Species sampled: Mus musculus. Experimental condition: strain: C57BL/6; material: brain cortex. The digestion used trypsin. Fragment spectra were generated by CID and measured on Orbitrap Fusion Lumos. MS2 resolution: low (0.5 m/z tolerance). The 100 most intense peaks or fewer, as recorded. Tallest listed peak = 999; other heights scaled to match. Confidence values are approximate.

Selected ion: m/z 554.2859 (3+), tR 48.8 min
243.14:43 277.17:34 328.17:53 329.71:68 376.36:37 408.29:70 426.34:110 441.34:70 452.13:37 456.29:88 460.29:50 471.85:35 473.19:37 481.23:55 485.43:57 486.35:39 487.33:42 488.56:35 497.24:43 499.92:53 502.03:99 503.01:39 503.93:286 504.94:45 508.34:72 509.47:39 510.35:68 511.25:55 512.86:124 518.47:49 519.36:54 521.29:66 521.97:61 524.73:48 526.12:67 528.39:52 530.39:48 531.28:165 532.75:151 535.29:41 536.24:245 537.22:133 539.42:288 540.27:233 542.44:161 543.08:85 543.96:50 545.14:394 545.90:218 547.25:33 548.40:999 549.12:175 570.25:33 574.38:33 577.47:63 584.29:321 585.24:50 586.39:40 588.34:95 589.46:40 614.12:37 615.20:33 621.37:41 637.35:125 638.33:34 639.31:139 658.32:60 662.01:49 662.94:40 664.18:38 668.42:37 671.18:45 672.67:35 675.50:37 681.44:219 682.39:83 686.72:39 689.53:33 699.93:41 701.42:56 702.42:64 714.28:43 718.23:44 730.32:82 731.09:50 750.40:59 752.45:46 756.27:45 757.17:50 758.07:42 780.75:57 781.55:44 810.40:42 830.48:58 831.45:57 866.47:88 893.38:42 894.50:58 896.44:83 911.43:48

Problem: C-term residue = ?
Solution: Lysine (K)

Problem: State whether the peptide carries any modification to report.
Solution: Yes, it carries oxidation on M13.

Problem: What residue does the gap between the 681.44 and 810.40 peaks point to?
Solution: The difference is 128.96, which corresponds to glutamate (E), residue mass 129.04.

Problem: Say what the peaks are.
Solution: 508.34 [y4], 637.35 [y5], 750.40 [y6], 426.34 [y7(2+)], 539.42 [y9(2+)], 584.29 [b5], 681.44 [b6], 810.40 [b7], 911.43 [b8], 456.29 [b8(2+)], 512.86 [b9(2+)], 503.93 [b9-H2O(2+)], 548.40 [precursor-H2O(3+)], 585.24 [b5+i], 638.33 [y5+i], 682.39 [b6+i]

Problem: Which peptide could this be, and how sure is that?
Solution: LQDQVPETIETLM[Oxidation]K (0.98)

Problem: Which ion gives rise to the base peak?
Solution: The peak at m/z 548.40 is assigned to precursor-H2O(3+), which represents the whole peptide after loss of water.

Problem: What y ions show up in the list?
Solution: y4, y5, y6, y7 and y9.